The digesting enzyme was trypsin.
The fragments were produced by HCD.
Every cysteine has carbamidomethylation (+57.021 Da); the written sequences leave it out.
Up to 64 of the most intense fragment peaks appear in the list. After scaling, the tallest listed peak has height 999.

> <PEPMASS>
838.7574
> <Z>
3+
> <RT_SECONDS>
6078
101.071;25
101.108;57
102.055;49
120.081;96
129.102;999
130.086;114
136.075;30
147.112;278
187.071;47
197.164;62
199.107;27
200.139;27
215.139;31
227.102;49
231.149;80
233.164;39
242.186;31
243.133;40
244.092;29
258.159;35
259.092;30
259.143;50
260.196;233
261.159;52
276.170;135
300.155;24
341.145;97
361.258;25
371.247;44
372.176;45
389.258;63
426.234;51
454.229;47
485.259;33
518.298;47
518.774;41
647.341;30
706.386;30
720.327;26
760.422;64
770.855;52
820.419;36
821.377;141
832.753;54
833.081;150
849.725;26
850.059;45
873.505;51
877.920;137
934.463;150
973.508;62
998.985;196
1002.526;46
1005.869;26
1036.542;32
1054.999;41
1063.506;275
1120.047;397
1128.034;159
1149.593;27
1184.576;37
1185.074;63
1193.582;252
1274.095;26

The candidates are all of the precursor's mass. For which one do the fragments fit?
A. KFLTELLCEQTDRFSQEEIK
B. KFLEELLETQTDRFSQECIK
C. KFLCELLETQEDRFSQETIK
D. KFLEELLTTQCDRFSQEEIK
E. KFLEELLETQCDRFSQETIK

(D)
Matched ions (b and y): 12 for A, 17 for B, 9 for C, 21 for D and 17 for E.

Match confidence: 0.99
What each peak is: 129.102 is y1-H2O | 1120.047 is y18++ | 147.112 is y1 | 1063.506 is b17++ | 1193.582 is y19++ | 260.196 is y2 | 998.985 is b16++ | 1128.034 is b18++ | 833.081 is prec-NH3+++ | 934.463 is y15++ | 821.377 is y13++ | 877.920 is y14++ | 276.170 is b2 | 130.086 is y1-NH3 | 120.081 is Imm-F | 760.422 is b6 | 1185.074 is y19-NH3++ | 389.258 is b3 | 101.108 is a1 | 832.753 is prec-H2O+++ | 770.855 is y12++ | 261.159 is int FL | 873.505 is b7 | 259.143 is b2-NH3 | 102.055 is Imm-E | 518.298 is b4 | 372.176 is int LEE | 371.247 is b3-H2O | 1054.999 is b17-NH3++ | 518.774 is y8++ | 243.133 is int LE | 233.164 is int FL-CO | 1184.576 is b19++ | 258.159 is b2-H2O | 485.259 is int LEEL | 1036.542 is y8 | 242.186 is y2-H2O | 215.139 is int LT | 259.092 is int EE | 647.341 is b5 | 720.327 is y11++ | 361.258 is a3 | 101.071 is Imm-Q